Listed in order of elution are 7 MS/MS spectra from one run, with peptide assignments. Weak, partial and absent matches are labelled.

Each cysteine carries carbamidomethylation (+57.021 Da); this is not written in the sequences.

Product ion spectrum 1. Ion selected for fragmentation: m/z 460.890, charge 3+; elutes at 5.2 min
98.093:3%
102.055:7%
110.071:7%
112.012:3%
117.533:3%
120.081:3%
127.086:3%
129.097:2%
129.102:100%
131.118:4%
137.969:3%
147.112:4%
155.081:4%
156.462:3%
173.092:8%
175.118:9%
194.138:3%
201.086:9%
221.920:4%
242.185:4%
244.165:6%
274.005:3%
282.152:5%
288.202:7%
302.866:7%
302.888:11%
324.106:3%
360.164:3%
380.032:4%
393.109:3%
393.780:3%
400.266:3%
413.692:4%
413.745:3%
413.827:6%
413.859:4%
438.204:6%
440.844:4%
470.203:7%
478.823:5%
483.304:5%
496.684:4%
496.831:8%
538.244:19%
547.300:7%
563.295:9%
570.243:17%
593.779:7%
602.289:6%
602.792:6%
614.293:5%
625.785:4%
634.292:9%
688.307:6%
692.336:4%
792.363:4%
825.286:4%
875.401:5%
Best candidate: LKAEM(ox)NDM(diox)RPK (prob. 90%)
Chemical formula: C55H97N17O20S2
Calculated mass: 1379.6537 Da
Organism: Mus musculus
Neutral mass: 1379.648 Da
Residues whose order the peaks leave open: A3-E4, N6-D7
Fragment matches:
| m/z | ion |
|---|---|
| 102.06 | imm E |
| 129.10 | y1-H2O |
| 147.11 | y1 |
| 242.19 | b2 |
| 244.17 | y2 |
| 282.15 | y4²⁺ |
| 400.27 | y3 |
| 438.20 | y7-CH4SO²⁺ |
| 470.20 | y7²⁺ |
| 538.24 | y9-CH4SO²⁺ |
| 563.30 | y4 |
| 570.24 | y9²⁺ |
| 602.29 | y10-CH4SO²⁺ |
| 602.79 | y10-CH4SO²⁺ 13C |
| 634.29 | y10²⁺ |
| 792.36 | y6 |
| 875.40 | y7-CH4SO |

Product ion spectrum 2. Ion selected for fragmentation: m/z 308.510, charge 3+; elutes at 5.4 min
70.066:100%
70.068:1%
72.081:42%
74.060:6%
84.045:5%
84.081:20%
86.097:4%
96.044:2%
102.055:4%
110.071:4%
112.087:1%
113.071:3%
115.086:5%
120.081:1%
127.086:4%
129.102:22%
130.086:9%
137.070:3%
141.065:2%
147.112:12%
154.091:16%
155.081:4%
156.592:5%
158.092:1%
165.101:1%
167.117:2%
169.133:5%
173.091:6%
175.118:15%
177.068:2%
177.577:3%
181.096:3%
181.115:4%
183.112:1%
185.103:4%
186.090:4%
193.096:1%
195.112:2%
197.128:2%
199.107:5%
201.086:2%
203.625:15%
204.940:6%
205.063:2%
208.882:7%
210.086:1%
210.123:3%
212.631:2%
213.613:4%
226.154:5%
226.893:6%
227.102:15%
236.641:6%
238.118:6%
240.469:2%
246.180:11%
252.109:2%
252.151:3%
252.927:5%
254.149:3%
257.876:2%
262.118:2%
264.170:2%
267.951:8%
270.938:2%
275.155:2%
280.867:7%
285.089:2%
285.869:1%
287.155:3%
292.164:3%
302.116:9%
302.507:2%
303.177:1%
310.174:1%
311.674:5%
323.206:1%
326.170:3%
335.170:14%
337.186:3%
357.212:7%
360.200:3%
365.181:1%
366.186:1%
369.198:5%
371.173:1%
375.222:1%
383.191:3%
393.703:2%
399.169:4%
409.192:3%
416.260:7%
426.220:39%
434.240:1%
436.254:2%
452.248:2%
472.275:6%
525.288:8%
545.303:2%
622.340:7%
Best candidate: PKPEPEVK (prob. 70%) or anything else (prob. 30%)
Neutral mass: 922.508 Da
Fragment matches:
| m/z | ion |
|---|---|
| 70.07 | imm P |
| 72.08 | imm V |
| 74.06 | y1²⁺ |
| 84.05 | imm E-H2O |
| 84.08 | imm K-NH3 |
| 102.06 | imm E |
| 129.10 | y1-H2O |
| 130.09 | y1-NH3 |
| 147.11 | y1 |
| 226.15 | b2 |
| 236.64 | y4²⁺ |
| 246.18 | y2 |
| 275.16 | b5²⁺ |
| 302.51 | prec-H2O³⁺ |
| 323.21 | b3 |
| 326.17 | PEV internal |
| 357.21 | y3-H2O |
| 375.22 | y3 |
| 434.24 | b4-H2O |
| 452.25 | b4 |
| 472.28 | y4 |

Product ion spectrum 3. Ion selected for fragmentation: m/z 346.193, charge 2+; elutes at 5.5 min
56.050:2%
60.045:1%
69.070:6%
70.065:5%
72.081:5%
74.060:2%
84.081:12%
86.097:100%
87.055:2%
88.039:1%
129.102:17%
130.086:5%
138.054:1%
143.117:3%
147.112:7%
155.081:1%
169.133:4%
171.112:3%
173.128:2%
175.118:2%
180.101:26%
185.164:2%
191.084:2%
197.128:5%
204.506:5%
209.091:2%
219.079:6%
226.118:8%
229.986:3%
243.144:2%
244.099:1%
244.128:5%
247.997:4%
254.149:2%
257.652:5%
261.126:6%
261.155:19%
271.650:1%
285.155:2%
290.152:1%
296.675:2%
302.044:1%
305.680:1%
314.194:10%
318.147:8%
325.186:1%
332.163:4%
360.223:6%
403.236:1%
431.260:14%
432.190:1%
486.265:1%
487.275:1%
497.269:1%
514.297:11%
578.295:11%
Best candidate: (+26)-VAAYGGK (prob. 30%) or anything else (prob. 70%)
Neutral mass: 690.371 Da
Fragment matches:
| m/z | ion |
|---|---|
| 72.08 | imm V |
| 84.08 | imm K-NH3 |
| 129.10 | y1-H2O |
| 130.09 | y1-NH3 |
| 147.11 | y1 |
| 169.13 | a2 |
| 197.13 | b2 |
| 243.14 | y3-H2O |
| 244.13 | y3-NH3 |
| 261.16 | y3 |

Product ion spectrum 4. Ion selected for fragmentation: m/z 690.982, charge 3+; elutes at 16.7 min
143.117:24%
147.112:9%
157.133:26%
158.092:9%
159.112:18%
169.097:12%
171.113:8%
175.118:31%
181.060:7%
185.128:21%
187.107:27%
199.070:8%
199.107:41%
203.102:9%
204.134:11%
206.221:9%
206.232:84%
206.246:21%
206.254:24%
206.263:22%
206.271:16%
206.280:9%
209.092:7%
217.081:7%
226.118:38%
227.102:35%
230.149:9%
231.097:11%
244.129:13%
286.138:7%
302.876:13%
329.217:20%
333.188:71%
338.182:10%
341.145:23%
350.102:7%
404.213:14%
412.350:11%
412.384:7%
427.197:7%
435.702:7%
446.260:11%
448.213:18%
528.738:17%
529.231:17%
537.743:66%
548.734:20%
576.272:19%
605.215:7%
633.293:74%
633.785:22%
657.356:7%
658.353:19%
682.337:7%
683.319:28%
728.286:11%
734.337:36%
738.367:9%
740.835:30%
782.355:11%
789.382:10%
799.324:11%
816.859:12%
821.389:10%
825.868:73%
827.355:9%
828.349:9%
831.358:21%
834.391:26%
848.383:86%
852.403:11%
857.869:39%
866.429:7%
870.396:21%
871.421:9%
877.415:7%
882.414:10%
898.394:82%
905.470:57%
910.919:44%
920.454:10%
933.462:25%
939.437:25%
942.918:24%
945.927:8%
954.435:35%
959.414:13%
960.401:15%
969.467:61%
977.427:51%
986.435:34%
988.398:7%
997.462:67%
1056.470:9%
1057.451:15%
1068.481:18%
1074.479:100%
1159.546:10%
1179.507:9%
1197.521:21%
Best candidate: VSGISM(ox)DVAVPENTGQDSAR and a sodium ion in place of a proton (+21.982 Da), position not fixed by the fragments (prob. 90%)
Organism: Mus musculus
Neutral mass: 2069.924 Da
Fragment matches:
| m/z | ion |
|---|---|
| 143.12 | GI-CO internal |
| 158.09 | y1-NH3 |
| 159.11 | a2 |
| 169.10 | b2-H2O |
| 171.11 | GI internal |
| 175.12 | y1 |
| 187.11 | b2 |
| 199.11 | PE-CO internal |
| 209.09 | PE-H2O internal |
| 226.12 | b3-H2O |
| 227.10 | PE internal |
| 244.13 | b3 |
| 333.19 | y3 |
| 341.15 | PEN internal |
| 448.21 | y4 |
| 528.74 | y10-H2O²⁺ |
| 529.23 | y10-NH3²⁺ |
| 537.74 | y10²⁺ |
| 576.27 | y5 |
| 633.29 | y6 |
| 728.29 | b7 |
| 734.34 | y7 |
| 740.84 | y14²⁺ |
| 825.87 | y16-CH4SO²⁺ |
| 827.36 | b8 |
| 831.36 | y8-NH3 |
| 834.39 | b9-CH4SO |
| 848.38 | y8 |
| 857.87 | y16²⁺ |
| 870.40 | a9 |
| 898.39 | b9 |
| 910.92 | y18-CH4SO²⁺ |
| 933.46 | b10-CH4SO |
| 942.92 | y18²⁺ |
| 954.44 | y19-CH4SO²⁺ |
| 959.41 | y9-H2O |
| 960.40 | y9-NH3 |
| 969.47 | a10 |
| 977.43 | y9 |
| 986.44 | y19²⁺ |
| 997.46 | b10 |
| 1056.47 | y10-H2O |
| 1057.45 | y10-NH3 |
| 1074.48 | y10 |

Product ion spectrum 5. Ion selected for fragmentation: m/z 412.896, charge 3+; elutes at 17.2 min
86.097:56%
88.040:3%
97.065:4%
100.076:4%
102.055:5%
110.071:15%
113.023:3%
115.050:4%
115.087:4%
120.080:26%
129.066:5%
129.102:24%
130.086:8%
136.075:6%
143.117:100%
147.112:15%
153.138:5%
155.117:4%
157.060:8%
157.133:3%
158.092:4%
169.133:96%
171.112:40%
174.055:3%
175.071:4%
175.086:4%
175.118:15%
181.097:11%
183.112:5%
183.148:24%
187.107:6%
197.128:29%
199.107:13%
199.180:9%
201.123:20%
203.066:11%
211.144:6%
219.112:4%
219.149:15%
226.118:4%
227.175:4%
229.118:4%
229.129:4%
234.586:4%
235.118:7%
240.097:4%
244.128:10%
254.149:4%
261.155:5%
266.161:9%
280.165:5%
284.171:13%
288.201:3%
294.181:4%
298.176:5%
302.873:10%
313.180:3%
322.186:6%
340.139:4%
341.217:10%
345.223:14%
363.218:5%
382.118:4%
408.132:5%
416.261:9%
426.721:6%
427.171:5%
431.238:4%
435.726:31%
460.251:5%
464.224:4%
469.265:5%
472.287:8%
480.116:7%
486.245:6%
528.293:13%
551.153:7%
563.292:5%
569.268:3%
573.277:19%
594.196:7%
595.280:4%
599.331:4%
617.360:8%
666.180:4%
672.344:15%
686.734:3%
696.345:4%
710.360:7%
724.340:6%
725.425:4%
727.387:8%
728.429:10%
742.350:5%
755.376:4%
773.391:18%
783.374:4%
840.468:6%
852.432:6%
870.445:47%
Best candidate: AVPVPTVSW(ox)HK (prob. 75%) or anything else (prob. 25%)
Neutral mass: 1235.666 Da
Fragment matches:
| m/z | ion |
|---|---|
| 110.07 | imm H |
| 129.10 | y1-H2O |
| 130.09 | y1-NH3 |
| 143.12 | a2 |
| 147.11 | y1 |
| 171.11 | b2 |
| 266.16 | y2-H2O |
| 280.17 | VPT-H2O internal |
| 284.17 | y2 |
| 294.18 | PVP internal |
| 298.18 | VPT internal |
| 426.72 | y7-H2O²⁺ |
| 427.17 | SW(ox)H internal |
| 435.73 | y7²⁺ |
| 486.25 | y3 |
| 573.28 | y4 |
| 672.34 | y5 |
| 724.34 | PTVSW(ox)H internal |
| 755.38 | y6-H2O |
| 773.39 | y6 |
| 852.43 | y7-H2O |
| 870.45 | y7 |

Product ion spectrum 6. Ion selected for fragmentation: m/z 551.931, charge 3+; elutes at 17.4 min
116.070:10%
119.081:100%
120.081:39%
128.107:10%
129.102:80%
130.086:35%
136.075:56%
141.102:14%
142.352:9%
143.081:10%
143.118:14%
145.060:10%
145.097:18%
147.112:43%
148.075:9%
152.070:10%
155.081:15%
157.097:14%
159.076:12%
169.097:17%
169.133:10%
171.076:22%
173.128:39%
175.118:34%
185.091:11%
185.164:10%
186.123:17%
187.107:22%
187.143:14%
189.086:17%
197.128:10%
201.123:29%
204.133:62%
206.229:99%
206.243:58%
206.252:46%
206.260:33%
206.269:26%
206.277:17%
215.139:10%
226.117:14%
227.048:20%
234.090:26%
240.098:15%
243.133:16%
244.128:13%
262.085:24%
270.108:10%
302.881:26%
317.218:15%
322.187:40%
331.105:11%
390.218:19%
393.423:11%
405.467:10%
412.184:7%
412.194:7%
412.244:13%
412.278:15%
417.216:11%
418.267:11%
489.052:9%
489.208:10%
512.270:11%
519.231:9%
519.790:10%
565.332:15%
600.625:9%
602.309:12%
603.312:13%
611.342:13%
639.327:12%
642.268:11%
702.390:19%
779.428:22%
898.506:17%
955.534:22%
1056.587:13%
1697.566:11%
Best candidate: TCSTM(ox)TGPVHFTIGK picked at isotope +1 (prob. 99%)
Chemical formula: C70H113N19O23S2
Calculated mass: 1651.7698 Da
Organism: Mus musculus
Neutral mass: 1652.771 Da (M+1 peak)
Residues whose order the peaks leave open: T1-C2, S3-T4, P8-V9
Fragment matches:
| m/z | ion |
|---|---|
| 120.08 | imm F |
| 129.10 | y1-H2O |
| 130.09 | y1-NH3 |
| 147.11 | y1 |
| 186.12 | y2-H2O |
| 187.11 | y2-NH3 |
| 201.12 | y4-NH3²⁺ |
| 204.13 | y2 |
| 234.09 | a2 |
| 262.09 | b2 |
| 317.22 | y3 |
| 331.11 | b3-H2O |
| 418.27 | y4 |
| 519.79 | y10-H2O²⁺ |
| 565.33 | y5 |
| 602.31 | y11²⁺ |
| 702.39 | y6 |
| 898.51 | y8 |
| 955.53 | y9 |
| 1056.59 | y10 |

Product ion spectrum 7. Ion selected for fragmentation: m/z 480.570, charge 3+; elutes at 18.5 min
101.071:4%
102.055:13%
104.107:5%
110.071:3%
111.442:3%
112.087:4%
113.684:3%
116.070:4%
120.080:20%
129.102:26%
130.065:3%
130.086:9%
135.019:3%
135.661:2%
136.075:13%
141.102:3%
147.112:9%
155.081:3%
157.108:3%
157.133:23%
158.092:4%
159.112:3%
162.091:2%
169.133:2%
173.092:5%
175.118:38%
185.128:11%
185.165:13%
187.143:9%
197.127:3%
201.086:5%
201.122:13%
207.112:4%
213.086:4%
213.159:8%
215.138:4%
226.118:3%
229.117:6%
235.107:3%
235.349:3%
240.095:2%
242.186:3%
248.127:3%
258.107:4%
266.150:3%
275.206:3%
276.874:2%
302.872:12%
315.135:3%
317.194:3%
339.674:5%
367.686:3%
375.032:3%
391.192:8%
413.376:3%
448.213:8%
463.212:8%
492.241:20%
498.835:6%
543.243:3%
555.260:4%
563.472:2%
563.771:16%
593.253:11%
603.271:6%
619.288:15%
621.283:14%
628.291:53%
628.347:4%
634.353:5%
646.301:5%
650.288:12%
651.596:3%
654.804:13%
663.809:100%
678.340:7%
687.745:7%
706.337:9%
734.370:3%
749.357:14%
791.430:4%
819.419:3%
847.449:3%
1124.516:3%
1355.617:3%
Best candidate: LAEQELIETSER and a sodium ion in place of a proton (+21.982 Da), position not fixed by the fragments (prob. 90%)
Neutral mass: 1438.688 Da
Fragment matches:
| m/z | ion |
|---|---|
| 101.07 | imm Q |
| 102.06 | imm E |
| 112.09 | imm R-NH3 |
| 157.11 | y1-H2O |
| 157.13 | a2 |
| 158.09 | y1-NH3 |
| 173.09 | AE-CO internal |
| 175.12 | y1 |
| 185.13 | b2 |
| 201.09 | AE internal |
| 240.10 | EQ-H2O internal |
| 258.11 | EQ internal |
| 367.69 | y6²⁺ |
| 391.19 | y3 |
| 492.24 | y4 |
| 555.26 | y9-NH3²⁺ |
| 563.77 | y9²⁺ |
| 593.25 | b5 |
| 603.27 | y5-H2O |
| 619.29 | y10-H2O²⁺ |
| 621.28 | y5 |
| 628.29 | y10²⁺ |
| 654.80 | y11-H2O²⁺ |
| 663.81 | y11²⁺ |
| 678.34 | a6 |
| 706.34 | b6 |
| 734.37 | y6 |
| 791.43 | a7 |
| 819.42 | b7 |
| 847.45 | y7 |

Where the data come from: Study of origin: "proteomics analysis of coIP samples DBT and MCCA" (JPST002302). The sample comes from Mus musculus. The sample: treatment: anti-MCCA antibody pull-down. Cleavage enzyme: trypsin. Spectra from Q Exactive, fragmentation method HCD.